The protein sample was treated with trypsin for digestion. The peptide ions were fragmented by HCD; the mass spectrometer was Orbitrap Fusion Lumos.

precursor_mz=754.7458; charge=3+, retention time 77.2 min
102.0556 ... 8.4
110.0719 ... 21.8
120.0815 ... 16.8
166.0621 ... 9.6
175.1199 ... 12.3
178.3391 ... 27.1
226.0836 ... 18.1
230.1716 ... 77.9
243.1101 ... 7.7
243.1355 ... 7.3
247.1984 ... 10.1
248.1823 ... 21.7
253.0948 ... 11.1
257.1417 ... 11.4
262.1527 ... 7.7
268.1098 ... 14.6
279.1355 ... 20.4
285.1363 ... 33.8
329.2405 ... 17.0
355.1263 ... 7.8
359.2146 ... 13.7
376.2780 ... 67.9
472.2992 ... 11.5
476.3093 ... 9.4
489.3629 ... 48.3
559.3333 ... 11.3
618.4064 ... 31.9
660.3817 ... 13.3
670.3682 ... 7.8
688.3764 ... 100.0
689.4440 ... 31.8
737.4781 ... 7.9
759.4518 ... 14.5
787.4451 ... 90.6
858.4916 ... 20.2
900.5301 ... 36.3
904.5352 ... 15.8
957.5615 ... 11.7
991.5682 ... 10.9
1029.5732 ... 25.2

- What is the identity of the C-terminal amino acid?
  Lysine (K).

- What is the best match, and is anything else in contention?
  [+229.1629]-ELSEVLENQSSQAELK[+229.1629] (almost certain)

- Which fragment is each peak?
  102.0556 imm. E, 230.1716 intact tag, 243.1101 int. NQ, 243.1355 int. LE, 359.2146 b1, 376.2780 y1, 472.2992 b2, 489.3629 y2, 559.3333 b3, 618.4064 y3, 660.3817 a4, 670.3682 b4-H2O, 688.3764 b4, 689.4440 y4, 759.4518 a5, 787.4451 b5, 900.5301 b6, 904.5352 y6, 991.5682 y7, 1029.5732 b7

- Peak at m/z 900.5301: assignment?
  m/z 900.5301 is assigned as b6, that is, the first 6 residues (ELSEVL), charge 1+.

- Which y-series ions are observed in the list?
  y1, y2, y3, y4, y6 and y7.

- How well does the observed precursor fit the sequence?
  The computed m/z is 754.7458; the error is therefore 0.0 ppm.

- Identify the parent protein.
  Chromogranin-A (CHGA, P10645, Homo sapiens), residues 103 to 118.